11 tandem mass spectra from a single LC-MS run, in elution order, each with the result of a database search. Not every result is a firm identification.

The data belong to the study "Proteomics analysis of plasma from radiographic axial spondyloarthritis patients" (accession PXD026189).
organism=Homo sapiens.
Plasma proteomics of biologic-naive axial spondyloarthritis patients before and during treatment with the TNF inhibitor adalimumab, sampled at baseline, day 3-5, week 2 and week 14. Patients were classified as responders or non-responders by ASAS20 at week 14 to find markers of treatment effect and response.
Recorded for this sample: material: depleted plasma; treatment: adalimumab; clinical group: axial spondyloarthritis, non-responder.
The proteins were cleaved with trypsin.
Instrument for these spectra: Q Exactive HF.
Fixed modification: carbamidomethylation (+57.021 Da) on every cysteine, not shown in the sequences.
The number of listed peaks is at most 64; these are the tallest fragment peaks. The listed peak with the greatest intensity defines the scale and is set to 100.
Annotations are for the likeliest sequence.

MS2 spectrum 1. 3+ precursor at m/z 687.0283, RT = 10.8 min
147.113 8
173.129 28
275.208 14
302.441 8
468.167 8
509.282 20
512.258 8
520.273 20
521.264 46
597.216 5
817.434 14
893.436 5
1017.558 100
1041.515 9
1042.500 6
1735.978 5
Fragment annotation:
147.113: y1
275.208: y2
Hits:
- CAGPQDMEGKLLLTTPAKK with an M+1 precursor, 30%

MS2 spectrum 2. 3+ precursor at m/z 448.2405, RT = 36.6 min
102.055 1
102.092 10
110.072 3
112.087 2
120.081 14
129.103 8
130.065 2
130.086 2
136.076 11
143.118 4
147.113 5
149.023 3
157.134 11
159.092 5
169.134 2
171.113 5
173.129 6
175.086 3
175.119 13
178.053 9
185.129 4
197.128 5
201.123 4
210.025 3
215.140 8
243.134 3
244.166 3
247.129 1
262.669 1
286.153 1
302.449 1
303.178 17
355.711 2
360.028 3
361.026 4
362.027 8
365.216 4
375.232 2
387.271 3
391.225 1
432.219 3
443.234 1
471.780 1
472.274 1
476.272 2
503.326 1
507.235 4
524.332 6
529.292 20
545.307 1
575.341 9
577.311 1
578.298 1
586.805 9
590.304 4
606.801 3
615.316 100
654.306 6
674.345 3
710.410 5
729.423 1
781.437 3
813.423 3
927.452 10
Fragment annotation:
102.055: E immonium
112.087: R-NH3 immonium
143.118: a2
171.113: b2
175.119: y1
215.140: internal EL-CO
243.134: internal EL
286.153: y2-NH3
303.178: y2
432.219: y3
472.274: y7(2+)
529.292: y8(2+)
545.307: y4
578.298: y9-NH3(2+)
586.805: y9(2+)
606.801: y10-NH3(2+)
615.316: y10(2+)
674.345: y5
813.423: y6-NH3
Hits:
- IGDNLRELQ(+0.98)QR, 98%
Modified residues: deamidation on Q9 | Theoretical neutral mass: 1341.7001 Da | Error: -0.3 ppm | Share of listed intensity explained: 50% | From protein: Apolipoprotein A-IV (APOA4, P06727) | Residues whose order the peaks leave open: L5-R6

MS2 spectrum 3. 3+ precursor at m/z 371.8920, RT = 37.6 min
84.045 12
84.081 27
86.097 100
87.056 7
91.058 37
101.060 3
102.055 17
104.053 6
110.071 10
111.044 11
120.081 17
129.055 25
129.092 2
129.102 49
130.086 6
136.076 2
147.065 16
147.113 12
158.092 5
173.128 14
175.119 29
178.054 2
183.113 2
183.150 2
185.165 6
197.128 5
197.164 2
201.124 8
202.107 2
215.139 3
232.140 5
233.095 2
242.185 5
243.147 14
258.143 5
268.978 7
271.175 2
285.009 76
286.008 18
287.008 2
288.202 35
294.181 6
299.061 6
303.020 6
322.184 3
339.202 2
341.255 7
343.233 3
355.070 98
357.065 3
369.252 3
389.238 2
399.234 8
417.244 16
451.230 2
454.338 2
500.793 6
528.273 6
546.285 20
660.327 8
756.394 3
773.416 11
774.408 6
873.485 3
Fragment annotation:
84.045: E-H2O immonium
84.081: K-NH3 immonium
86.097: L/I immonium
87.056: N immonium
102.055: E immonium
158.092: y1-NH3
175.119: y1
242.185: b2
271.175: y2-NH3
288.202: y2
341.255: b3
399.234: y3-H2O
417.244: y3
454.338: b4
500.793: y8(2+)
528.273: y4-H2O
546.285: y4
660.327: y5
756.394: y6-NH3
773.416: y6
Hits:
- IKVLNQ(+0.98)ELR, 98%
Modified residues: deamidation on Q6 | Theoretical neutral mass: 1112.6554 Da | Error: -1.1 ppm | Share of listed intensity explained: 39% | From protein: Apolipoprotein D (APOD, P05090) | Residues whose order the peaks leave open: none

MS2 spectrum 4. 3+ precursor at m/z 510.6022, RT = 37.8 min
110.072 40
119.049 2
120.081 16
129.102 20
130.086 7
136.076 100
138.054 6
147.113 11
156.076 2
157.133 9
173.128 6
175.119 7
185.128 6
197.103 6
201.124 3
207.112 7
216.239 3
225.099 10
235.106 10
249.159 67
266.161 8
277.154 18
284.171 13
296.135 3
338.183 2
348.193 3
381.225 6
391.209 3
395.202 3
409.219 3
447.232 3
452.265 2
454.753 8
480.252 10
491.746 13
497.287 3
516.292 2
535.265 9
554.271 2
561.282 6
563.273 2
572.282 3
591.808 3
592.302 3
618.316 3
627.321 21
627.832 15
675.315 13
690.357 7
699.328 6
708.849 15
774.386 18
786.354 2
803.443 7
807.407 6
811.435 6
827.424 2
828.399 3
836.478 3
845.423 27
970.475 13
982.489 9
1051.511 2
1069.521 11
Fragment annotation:
110.072: H immonium
129.102: y1-H2O
130.086: y1-NH3
136.076: Y immonium
147.113: y1
157.133: internal AL-CO
173.128: internal LS-CO
185.128: internal AL
197.103: internal SH-CO
201.124: internal LS
207.112: internal YA-CO
225.099: internal SH
235.106: internal YA
249.159: a2
266.161: y2-H2O
277.154: b2
284.171: y2
296.135: internal SHA
338.183: internal LSH
348.193: b3
395.202: internal SHAV
409.219: internal ALSH
447.232: y3
491.746: y8(2+)
535.265: y9(2+)
561.282: y4
591.808: y10(2+)
618.316: y11-H2O(2+)
627.321: y11(2+)
675.315: y5
708.849: y12(2+)
774.386: y6
828.399: y7-NH3
845.423: y7
982.489: y8
1051.511: y9-H2O
1069.521: y9
Hits:
- LYALSHAVNNYHK, 99%
Modified residues: none | Theoretical neutral mass: 1528.7787 Da | Error: +4.0 ppm | Share of listed intensity explained: 77% | From protein: Apolipoprotein B-100 (APOB, P04114) | Residues whose order the peaks leave open: none

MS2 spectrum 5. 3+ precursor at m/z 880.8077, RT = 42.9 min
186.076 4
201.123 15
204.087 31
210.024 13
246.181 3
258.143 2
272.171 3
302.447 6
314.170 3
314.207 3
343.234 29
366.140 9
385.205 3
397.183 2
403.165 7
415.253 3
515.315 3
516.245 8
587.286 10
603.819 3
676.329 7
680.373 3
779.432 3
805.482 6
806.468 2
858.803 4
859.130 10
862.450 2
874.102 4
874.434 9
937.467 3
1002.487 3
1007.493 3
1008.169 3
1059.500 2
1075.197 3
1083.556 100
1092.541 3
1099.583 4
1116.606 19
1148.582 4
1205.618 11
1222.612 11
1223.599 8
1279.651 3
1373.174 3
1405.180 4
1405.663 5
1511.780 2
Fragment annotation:
246.181: y2
314.207: internal ISI
343.234: y3
397.183: b4
680.373: b7
779.432: b8
858.803: prec-CH4SO(3+)
859.130: prec-CH4SO(3+) M+1
1148.582: b21(2+)
1279.651: b12
Hits:
- TGTHGLLVKQEDM(+15.99)KGHFSISIPVK with an M+2 precursor, 85%
Modified residues: oxidation on M13 | Theoretical neutral mass: 2637.3949 Da | Share of listed intensity explained: 16% | From protein: Alpha-2-macroglobulin (A2M, P01023) | Residues whose order the peaks leave open: T1-H4, G5-L7, K9-D12, M13-I21, V23-K24

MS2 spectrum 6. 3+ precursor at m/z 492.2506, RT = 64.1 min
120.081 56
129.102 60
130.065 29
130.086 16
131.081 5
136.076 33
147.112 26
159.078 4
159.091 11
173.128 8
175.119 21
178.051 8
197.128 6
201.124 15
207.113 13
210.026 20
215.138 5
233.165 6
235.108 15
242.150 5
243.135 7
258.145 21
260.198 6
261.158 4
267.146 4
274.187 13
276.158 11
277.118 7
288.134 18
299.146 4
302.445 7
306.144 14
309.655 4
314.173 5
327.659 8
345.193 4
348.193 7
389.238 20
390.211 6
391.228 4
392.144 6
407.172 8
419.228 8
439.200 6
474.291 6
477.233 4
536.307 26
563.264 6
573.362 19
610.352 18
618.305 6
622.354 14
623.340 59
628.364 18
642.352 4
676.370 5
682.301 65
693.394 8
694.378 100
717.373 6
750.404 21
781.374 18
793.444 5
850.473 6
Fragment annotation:
120.081: F immonium
129.102: y1-H2O
130.086: y1-NH3
131.081: internal AS-CO
136.076: Y immonium
147.112: y1
159.078: internal AS
159.091: W immonium
207.113: internal SF-CO
215.138: internal LQ(+0.98)-CO
233.165: internal FL-CO
235.108: internal SF
243.135: internal LQ(+0.98)
258.145: y2-H2O
261.158: internal FL
276.158: y2
288.134: internal ASF-H2O
306.144: internal ASF
348.193: internal SFL
389.238: y3
407.172: internal YWG
419.228: internal ASFL
439.200: b3
477.233: internal SFLQ(+0.98)
536.307: y4
618.305: b5-CH4SO
623.340: y5
676.370: y6-H2O
682.301: b5
694.378: y6
717.373: b6-CH4SO
781.374: b6
793.444: y7
850.473: y8
Hits:
- M(+15.99)KYWGVASFLQ(+0.98)K, 95%
- MKYW(+15.99)GVASFLQ(+0.98)K, 5%
The peaks do not settle the modification site.
Modified residues: oxidation on M1 and deamidation on Q11 | Theoretical neutral mass: 1473.7326 Da | Error: -1.8 ppm | Share of listed intensity explained: 69% | From protein: Retinol-binding protein 4 (RBP4, P02753) | Residues whose order the peaks leave open: M1-Y3

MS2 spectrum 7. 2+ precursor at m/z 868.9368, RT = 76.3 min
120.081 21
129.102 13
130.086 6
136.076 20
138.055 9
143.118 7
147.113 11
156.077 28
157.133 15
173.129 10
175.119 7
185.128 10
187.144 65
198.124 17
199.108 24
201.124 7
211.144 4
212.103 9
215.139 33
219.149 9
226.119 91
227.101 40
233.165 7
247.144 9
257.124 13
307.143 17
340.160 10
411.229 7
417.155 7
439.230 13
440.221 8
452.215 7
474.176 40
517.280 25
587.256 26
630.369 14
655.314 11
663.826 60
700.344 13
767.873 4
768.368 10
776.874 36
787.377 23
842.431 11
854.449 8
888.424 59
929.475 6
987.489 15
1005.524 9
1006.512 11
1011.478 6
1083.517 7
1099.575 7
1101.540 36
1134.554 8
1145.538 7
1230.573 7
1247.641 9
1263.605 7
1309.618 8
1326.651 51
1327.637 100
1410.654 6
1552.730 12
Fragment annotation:
156.077: y1
157.133: a2
173.129: internal VT-CO
185.128: b2
198.124: internal PQ-CO
199.108: internal PQ(+0.98)-CO
201.124: internal VT
211.144: internal LP
226.119: internal PQ
227.101: internal PQ(+0.98)
257.124: y2
340.160: internal PQN
417.155: y3
439.230: internal PQNV
452.215: internal PQ(+0.98)PQ
474.176: y4
587.256: y5
655.314: y12-NH3(2+)
663.826: y12(2+)
700.344: y6
767.873: y14-H2O(2+)
768.368: y14-NH3(2+)
776.874: y14(2+)
787.377: y7
888.424: y8
987.489: y9
1083.517: y10-H2O
1101.540: y10
1309.618: y12-NH3
1326.651: y12
1552.730: y14
Hits:
- ALPQ(+0.98)PQNVTSLLGCTH, 95%
Modified residues: deamidation on Q4 | Theoretical neutral mass: 1735.8563 Da | Error: +1.6 ppm | Share of listed intensity explained: 59% | From protein: Hemopexin (HPX, P02790) | Residues whose order the peaks leave open: A1-L2, P3-Q4, P5-Q6

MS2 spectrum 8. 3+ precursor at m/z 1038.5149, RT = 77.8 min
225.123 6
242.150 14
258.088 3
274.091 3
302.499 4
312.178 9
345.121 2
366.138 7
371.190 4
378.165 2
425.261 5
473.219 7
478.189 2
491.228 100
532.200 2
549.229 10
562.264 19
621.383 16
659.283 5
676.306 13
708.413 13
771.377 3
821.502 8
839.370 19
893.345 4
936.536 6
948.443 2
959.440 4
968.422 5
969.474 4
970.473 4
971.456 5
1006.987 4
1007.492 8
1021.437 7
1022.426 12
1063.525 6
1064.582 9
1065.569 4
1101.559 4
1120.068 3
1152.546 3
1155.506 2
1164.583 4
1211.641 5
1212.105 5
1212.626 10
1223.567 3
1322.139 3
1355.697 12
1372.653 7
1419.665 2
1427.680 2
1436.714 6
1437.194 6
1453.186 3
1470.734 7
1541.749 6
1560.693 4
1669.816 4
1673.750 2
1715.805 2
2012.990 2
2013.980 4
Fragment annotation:
225.123: b2-NH3
242.150: b2
312.178: y2
371.190: b3
425.261: y3
478.189: internal SFQD
621.383: y5
708.413: y6
771.377: y14(2+)
821.502: y7
936.536: y8
970.473: b8-H2O
971.456: b8-NH3
1006.987: y18(2+)
1007.492: y18(2+) M+1
1063.525: y19(2+)
1064.582: y9
1101.559: b9
1120.068: y20(2+)
1211.641: y10
1212.105: y21-H2O(2+)
1355.697: y12
1427.680: b12-NH3
1436.714: y25(2+)
1470.734: y13
1541.749: y14
1669.816: y15
2012.990: y18
2013.980: y18 M+1
Hits:
- LQETSNW(+15.99)LLSQQQADGSFQDLSPVIHR, 70%

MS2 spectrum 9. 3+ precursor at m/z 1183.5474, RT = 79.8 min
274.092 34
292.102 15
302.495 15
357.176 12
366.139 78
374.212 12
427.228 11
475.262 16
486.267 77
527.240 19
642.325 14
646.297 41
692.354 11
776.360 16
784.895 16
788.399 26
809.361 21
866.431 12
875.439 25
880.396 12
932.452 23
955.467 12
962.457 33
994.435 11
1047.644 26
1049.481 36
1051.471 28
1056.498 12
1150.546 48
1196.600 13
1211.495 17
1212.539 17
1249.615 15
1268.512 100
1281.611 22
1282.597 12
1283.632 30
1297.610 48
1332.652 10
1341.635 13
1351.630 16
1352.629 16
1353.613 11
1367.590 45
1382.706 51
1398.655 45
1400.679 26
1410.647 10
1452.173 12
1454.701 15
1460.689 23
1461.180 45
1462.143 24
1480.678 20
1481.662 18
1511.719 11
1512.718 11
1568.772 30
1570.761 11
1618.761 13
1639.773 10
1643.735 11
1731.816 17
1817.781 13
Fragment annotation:
486.267: y4
642.325: b12(2+)
646.297: y5
784.895: b14(2+)
809.361: y6
866.431: b15(2+)
880.396: y7
955.467: b9
994.435: y8
1051.471: y9
1056.498: b10
1211.495: y10
1249.615: b22(2+)
1268.512: y11
1283.632: b12
1297.610: y22(2+)
1367.590: y12
1382.706: b13
1452.173: b26(2+)
1480.678: y13
1568.772: b14
1618.761: y28(2+)
1643.735: y14
1731.816: b15
1817.781: y16
Hits:
- TPNAVVGH(+15.99)YTQVVWYSSYLVGCGNAYCPNQK, 40%
- TP(+15.99)NAVVGHYTQVVWYSSYLVGCGNAYCPNQK, 30%
The peaks do not settle the modification site.

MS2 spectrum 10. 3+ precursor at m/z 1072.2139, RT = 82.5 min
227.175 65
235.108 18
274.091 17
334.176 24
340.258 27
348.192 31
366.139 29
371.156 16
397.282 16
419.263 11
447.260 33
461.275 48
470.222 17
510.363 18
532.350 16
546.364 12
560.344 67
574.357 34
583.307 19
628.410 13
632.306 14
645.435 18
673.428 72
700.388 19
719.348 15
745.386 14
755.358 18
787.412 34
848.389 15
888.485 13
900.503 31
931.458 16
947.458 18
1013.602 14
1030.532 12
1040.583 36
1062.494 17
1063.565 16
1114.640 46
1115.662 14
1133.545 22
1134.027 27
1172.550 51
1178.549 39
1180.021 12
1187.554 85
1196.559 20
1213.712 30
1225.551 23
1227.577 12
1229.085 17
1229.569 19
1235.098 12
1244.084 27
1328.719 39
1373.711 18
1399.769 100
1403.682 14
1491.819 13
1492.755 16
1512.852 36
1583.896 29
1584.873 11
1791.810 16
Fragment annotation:
227.175: b2
461.275: y4
560.344: y5
700.388: y13-NH3(2+)
1133.545: b12-H2O
1399.769: y13-NH3
Hits:
- ILATATTSTSGM(+15.99)VEASQ(+0.98)MPTVIYVSPVNTVK with an M+1 precursor, 20%
- ILATATTSTSGMVEASQM(+15.99)PTVIYVSPVNTVK with an M+2 precursor, 15%
- ILATATTSTSGM(+15.99)VEASQMPTVIYVSPVNTVK with an M+2 precursor, 10%

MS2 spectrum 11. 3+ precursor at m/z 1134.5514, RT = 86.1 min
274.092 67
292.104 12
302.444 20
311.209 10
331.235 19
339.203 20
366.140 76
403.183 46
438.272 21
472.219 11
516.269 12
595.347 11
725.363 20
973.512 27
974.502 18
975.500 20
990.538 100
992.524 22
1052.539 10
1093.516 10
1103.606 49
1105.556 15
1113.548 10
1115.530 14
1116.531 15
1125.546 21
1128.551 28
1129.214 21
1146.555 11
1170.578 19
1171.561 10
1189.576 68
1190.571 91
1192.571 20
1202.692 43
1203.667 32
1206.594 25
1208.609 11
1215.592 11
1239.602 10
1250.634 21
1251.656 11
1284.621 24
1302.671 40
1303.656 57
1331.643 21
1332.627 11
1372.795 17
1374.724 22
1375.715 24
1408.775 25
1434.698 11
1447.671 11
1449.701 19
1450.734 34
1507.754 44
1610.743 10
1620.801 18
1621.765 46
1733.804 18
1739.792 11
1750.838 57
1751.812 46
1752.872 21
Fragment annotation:
472.219: b4
725.363: b12(2+)
1093.516: b9
1128.551: prec-NH3(3+)
1170.578: y11
1189.576: b10-NH3
1190.571: b10-NH3 M+1
1206.594: b10
1284.621: y12
1447.671: y13
1449.701: b12
1610.743: y14
1739.792: y15
Hits:
- AREDIFMETLKDIVEYYNDSN(+0.98)GSHVLQGR with an M+1 precursor, 25%
- AREDIFMETLKDIVEYYN(+0.98)DSNGSHVLQGR with an M+1 precursor, 15%
- AREDIFMETLKDIVEYYNDSNGSHVLQ(+0.98)GR with an M+1 precursor, 5%